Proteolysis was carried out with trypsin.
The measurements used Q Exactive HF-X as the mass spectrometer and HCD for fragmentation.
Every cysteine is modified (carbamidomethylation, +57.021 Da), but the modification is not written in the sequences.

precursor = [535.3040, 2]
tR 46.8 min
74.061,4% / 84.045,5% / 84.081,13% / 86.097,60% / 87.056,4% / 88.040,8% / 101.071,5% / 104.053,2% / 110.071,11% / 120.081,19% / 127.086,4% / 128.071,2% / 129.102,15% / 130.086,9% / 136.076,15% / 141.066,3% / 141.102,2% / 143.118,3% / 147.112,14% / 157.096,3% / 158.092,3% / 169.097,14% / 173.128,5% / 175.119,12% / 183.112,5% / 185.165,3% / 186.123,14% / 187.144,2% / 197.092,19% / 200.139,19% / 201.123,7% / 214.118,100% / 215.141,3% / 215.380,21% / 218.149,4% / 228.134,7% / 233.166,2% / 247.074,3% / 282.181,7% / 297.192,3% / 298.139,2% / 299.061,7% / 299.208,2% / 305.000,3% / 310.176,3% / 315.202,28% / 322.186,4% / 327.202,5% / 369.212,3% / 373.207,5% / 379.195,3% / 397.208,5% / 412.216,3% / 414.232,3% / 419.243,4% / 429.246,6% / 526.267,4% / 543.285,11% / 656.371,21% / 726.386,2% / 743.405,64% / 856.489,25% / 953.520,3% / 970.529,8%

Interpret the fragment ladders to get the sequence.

Precursor at m/z 535.3040 and 2+, hence neutral mass 1068.593 Da.

y ions, from the C-terminus, starting at water plus a proton (19.018):
y1 147.112: +128.094 = K
y2 218.149: +71.037 = A
y3 315.202: +97.053 = P
y4 429.246: +114.044 = N
y5 543.285: +114.039 = N
y6 656.371: +113.086 = L/I
y7 743.405: +87.034 = S
y8 856.489: +113.084 = L/I
y9 970.529: +114.040 = N
Subtracting the last y ion from MH+: 99.07 = V

Here is the b series, read from the N-terminus and starting from a proton (1.007):
b2 214.118: +213.111 = possibly G + R, or N + V
b3 327.202: +113.084 = L/I
b4 414.232: +87.030 = S

Calculated mass 1068.593 Da; matched peptide VNISLNNPAK. The mass differences alone cannot distinguish L from I.

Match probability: 0.99
Ions assigned: 84.081 [K-17 immonium], 86.097 [L/I immonium], 87.056 [N immonium], 129.102 [y1-18], 130.086 [y1-17], 141.102 [int. PA-28], 147.112 [y1], 169.097 [int. PA], 186.123 [a2], 197.092 [b2-17], 200.139 [y2-18], 201.123 [y2-17], 214.118 [b2], 218.149 [y2], 228.134 [int. NI], 297.192 [y3-18], 299.208 [a3], 310.176 [b3-17], 315.202 [y3], 327.202 [b3], 397.208 [b4-17], 412.216 [y4-17], 414.232 [b4], 429.246 [y4], 526.267 [y5-17], 543.285 [y5], 656.371 [y6], 743.405 [y7], 856.489 [y8], 970.529 [y9]